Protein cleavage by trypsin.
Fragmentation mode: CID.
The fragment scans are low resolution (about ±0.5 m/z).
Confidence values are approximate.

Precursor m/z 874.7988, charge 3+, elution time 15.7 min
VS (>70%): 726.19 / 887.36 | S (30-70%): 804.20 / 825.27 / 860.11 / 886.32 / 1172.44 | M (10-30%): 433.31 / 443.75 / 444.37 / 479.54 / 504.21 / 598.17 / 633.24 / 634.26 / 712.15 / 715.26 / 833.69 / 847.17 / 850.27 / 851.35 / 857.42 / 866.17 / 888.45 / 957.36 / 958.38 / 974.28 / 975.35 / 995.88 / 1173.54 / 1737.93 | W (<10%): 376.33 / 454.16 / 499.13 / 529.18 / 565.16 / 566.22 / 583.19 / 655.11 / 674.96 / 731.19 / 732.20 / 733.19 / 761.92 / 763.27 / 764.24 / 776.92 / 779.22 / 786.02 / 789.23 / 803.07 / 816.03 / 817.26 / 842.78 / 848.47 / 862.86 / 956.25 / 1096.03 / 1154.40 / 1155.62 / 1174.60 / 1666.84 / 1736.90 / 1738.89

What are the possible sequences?
(tmt)-SQGGGDGVSPTPPEGLAPGVEAGK(tmt) [0.99]

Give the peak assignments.
726.19 → y13++
887.36 → b8
886.32 → y7
825.27 → y15++
1172.44 → b11
860.11 → b17-H2O++
1173.54 → b11 13C
833.69 → b16++
443.75 → y7++
633.24 → y4
974.28 → b9
888.45 → b8 13C
433.31 → y2
957.36 → y8
504.21 → y3
598.17 → b5-H2O
975.35 → b9 13C
479.54 → y8++
958.38 → y8 13C
634.26 → y4 13C
715.26 → y5-NH3
376.33 → y1
1736.90 → b17
732.20 → y5
1096.03 → b22++
731.19 → b6
1154.40 → b11-H2O
816.03 → y15-H2O++
789.23 → y6
674.96 → b13-H2O++
956.25 → b9-H2O

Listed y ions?
y1, y2, y3, y4, y5, y6, y7, y8, y13 and y15.